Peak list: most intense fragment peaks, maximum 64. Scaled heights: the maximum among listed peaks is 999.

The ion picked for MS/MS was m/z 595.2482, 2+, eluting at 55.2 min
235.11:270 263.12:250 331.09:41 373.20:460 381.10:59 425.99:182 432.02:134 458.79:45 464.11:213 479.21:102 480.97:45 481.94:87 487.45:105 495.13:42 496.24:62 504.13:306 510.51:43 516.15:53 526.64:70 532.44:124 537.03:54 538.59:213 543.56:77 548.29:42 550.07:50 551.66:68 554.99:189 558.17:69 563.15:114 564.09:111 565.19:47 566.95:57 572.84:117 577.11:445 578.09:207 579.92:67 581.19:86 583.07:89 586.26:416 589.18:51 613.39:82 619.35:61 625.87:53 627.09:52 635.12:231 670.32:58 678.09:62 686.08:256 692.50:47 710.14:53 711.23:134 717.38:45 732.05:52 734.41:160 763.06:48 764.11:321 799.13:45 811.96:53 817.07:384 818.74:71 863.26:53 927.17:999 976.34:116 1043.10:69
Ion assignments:
235.11  a2
263.12  b2
373.20  y3
425.99  b3
464.11  y7^2+
504.13  y4
537.03  b4-18
554.99  b4
586.26  precursor-18^2+
635.12  y5
686.08  b5
764.11  y6
799.13  b6-18
817.07  b6
927.17  y7
1043.10  b8
Proposed peptides:
1. DFYEMMPEK (99%)
Mods: none; Formula: C53H76N10O17S2; Theoretical neutral mass: 1188.4831 Da; Error: -1.1 ppm; Order taken from the database: D1-F2, P7-E8

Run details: Enzyme: trypsin. Setup: Orbitrap Fusion Lumos, CID. The fragment scans are low resolution (about ±0.5 m/z).